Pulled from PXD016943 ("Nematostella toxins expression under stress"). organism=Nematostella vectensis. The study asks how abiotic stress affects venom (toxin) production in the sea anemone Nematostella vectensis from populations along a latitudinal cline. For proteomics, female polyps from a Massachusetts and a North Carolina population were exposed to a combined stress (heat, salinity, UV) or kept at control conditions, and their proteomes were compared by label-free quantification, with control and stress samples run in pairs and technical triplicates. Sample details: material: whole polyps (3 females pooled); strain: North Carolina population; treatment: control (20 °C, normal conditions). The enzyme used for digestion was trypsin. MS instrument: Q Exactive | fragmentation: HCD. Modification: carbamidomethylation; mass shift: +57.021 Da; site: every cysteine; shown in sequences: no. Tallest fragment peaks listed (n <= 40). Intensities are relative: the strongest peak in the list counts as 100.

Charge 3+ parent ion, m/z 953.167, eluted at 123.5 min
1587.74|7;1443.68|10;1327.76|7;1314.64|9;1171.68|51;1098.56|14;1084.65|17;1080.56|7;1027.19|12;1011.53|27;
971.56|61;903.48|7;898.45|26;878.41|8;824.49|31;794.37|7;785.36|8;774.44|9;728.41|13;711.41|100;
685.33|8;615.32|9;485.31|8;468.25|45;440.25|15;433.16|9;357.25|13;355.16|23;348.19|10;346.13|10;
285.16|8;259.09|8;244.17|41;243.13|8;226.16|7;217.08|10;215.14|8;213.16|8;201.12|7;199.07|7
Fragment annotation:
ion	m/z
internal-SE-H2O	199.07
internal-LS	201.12
internal-VL	213.16
internal-SE	217.08
y2-H2O+	226.16
y2+	244.17
internal-EE	259.09
internal-SEE	346.13
internal-SIF	348.19
internal-PEGA	355.16
y3+	357.25
internal-SSEE	433.16
internal-PEGAI	468.25
y5+	485.31
b6+	685.33
y7+	711.41
b16-H2O++	785.36
b16++	794.37
y8+	824.49
b18-H2O++	878.41
b9+	898.45
y9+	971.56
b10+	1011.53
y10+	1084.65
b11+	1098.56
y11+	1171.68
b13+	1314.64
y13+	1327.76
b14+	1443.68
b16+	1587.74
Best match: GIFTHEGGVLSSEESGVSIFIPEGAIPK (confidence 0.99)
Theoretical neutral mass: 2856.4545 Da; Matched intensity: 86%; Cleavages seen: 16 of 27; Measured neutral mass: 2856.479 Da; Order not fixed by the main ion series: G1-E6, G7-V9, S12-E13, P22-E23, G24-A25, P27-K28